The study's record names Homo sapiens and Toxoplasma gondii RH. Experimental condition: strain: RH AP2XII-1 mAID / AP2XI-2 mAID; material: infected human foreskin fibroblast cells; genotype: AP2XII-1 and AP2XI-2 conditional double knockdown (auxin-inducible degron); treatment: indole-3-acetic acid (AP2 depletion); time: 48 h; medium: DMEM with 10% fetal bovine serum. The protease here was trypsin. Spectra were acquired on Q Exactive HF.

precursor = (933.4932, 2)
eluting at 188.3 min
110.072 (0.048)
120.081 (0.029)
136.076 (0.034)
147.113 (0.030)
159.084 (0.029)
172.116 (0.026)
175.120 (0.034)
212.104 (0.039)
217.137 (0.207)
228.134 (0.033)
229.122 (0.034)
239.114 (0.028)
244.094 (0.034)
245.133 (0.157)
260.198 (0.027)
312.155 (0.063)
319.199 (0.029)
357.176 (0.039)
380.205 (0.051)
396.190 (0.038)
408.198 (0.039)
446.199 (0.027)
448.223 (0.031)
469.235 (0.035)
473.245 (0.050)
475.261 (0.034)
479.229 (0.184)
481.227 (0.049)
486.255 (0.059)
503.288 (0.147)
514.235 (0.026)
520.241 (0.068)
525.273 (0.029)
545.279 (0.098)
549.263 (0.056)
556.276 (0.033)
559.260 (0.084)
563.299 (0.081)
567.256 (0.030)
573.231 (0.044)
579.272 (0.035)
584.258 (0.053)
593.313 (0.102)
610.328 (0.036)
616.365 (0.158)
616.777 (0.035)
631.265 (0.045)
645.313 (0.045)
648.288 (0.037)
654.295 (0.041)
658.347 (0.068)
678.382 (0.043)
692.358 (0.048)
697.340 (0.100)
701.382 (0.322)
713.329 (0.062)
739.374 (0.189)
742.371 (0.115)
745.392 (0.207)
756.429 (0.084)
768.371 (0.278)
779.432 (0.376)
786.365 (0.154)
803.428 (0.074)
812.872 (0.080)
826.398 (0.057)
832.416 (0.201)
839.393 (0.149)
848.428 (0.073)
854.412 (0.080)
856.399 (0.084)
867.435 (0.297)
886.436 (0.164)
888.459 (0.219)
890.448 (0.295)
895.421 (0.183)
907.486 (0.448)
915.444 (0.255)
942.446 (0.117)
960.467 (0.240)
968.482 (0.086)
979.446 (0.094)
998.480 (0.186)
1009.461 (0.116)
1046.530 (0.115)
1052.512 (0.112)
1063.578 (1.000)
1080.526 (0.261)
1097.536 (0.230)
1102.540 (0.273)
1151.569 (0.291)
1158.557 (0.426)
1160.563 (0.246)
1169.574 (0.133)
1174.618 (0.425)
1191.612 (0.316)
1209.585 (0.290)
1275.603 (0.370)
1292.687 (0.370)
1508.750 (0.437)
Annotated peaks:
- y1 +K, 147.113
- y2 +I, 260.198
- y4 +NE, 503.288
- y5 +L, 616.365
- y6 +Y, 779.432
- y7 +Q, 907.486
- y9 +GV, 1063.578
- y11 +TQ, 1292.687
- y13 +DT, 1508.750
- b2 +ML, 245.133
- b4 +ID, 473.245
- y4-NH3, 486.255
- y10-NH3, 1174.618
- b5-H2O, 556.276
- b7-NH3, 786.365
- a2, 217.137
- int(LNE), 357.176
- int(GVQY), 448.223
- int(YLNE), 520.241
- Y immonium, 136.076
Candidate peptides:
1. MLIDTTQGVQYLNEIK | 0.99
Molecular formula: C82H136N20O27S; Monoisotopic mass: 1864.9605 Da; Explained intensity: 31%; Cleavages seen: 11 of 15; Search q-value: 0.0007; Protein match: Elongation factor 2, putative (BN1205_043820, B6KID3); Residues: 635-650; Species: Toxoplasma gondii; Observed mass: 1864.972 Da; Residues the ladder does not order: M1-L2, T6-Q7, G8-V9, N13-E14